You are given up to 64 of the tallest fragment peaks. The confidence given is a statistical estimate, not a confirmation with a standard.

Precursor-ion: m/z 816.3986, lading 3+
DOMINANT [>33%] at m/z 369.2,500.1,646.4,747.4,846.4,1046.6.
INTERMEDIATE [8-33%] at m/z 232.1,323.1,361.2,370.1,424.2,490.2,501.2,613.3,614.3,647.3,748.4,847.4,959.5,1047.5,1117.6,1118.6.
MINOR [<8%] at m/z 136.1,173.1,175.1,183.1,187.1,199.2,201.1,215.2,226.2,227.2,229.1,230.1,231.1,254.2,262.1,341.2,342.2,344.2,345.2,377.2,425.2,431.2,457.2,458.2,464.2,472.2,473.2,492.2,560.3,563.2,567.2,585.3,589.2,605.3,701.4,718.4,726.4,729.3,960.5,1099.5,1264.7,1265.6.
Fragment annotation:
175.1,y1
232.1,y2
361.2,y3
490.2,y4
589.2,y5
646.4,y6
747.4,y7
846.4,y8
424.2,y8^2
959.5,y9
1046.6,y10
1117.6,y11
1264.7,y12
183.1,b2
254.2,b3
369.2,b4
500.1,b5
613.3,b6
726.4,b7
701.4,b13^2
215.2,y2-NH3
344.2,y3-NH3
729.3,y7-H2O
226.2,a3
341.2,a4
585.3,a6
370.1,b4 isotope
501.2,b5 isotope
614.3,b6 isotope
647.3,y6 isotope
748.4,y7 isotope
847.4,y8 isotope
960.5,y9 isotope
1047.5,y10 isotope
1118.6,y11 isotope
1265.6,y12 isotope
Best hit: (-17.03)-QAADMILLDDNFASIVTGVEEGR
ID confidence: very high
Formula: C105H167N27O38S; Bonds covered: 18 of 22; Order taken from the database: Q1-A2, L8-N11

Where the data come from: organism=Mus musculus. Acquired on Orbitrap Fusion Lumos. MS2 resolution: low (0.5 m/z tolerance).